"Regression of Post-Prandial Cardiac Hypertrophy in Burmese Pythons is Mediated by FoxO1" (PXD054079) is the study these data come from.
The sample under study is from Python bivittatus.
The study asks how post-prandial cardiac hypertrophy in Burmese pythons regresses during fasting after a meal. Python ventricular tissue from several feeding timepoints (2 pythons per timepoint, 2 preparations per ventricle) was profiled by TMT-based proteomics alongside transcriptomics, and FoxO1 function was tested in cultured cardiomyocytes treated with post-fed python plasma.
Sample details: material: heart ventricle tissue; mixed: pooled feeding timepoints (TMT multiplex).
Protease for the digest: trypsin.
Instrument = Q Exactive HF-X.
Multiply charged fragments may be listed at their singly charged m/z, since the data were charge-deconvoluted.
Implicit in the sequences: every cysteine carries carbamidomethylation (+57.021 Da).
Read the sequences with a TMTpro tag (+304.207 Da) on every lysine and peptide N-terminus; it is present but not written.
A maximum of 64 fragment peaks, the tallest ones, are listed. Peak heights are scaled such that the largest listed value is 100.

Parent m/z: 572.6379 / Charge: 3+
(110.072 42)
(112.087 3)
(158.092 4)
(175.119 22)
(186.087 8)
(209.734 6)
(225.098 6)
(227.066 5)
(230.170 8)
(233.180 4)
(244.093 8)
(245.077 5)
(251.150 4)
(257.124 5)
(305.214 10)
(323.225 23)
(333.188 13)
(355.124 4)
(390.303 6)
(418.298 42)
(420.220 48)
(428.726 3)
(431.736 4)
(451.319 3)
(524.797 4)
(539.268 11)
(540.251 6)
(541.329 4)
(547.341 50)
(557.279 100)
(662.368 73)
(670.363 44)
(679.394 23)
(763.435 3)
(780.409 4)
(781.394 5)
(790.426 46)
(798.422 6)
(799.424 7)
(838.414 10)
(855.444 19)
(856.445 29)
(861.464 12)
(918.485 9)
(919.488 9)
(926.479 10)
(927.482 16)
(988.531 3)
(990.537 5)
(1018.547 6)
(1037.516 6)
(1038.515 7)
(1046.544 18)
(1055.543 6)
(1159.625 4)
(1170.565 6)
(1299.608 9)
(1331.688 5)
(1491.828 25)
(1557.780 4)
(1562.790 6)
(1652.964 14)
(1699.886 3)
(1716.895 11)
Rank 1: LEDQAGQIHSGTR - confident, 99%
Modifications: only the fixed ones | Monoisotopic mass: 1714.8923 Da | Intensity explained: 74% | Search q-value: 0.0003 | Species: Python bivittatus | Residues the ladder does not order: G11-T12
Assignments:
ion	m/z
y1	175.119
y3	333.188
y4	420.220
y5	557.279
y6	670.363
y7	798.422
y8	855.444
y9	926.479
b1	418.298
b2	547.341
b3	662.368
b4	790.426
b5	861.464
b6	918.485
b7	1046.544
b8	1159.625
y1-NH3	158.092
y5-H2O	539.268
y5-NH3	540.251
y7-H2O	780.409
y7-NH3	781.394
y8-NH3	838.414
y10-NH3	1037.516
a1	390.303
a7	1018.547
internal-GQ	186.087
internal-HS	225.098
internal-ED-H2O	227.066
internal-DQ	244.093
internal-ED	245.077
internal-IH	251.150
internal-QAG	257.124
immonium H	110.072
immonium R-NH3	112.087
tag ion	305.214
b6 isotope	919.488
y10-NH3 isotope	1038.515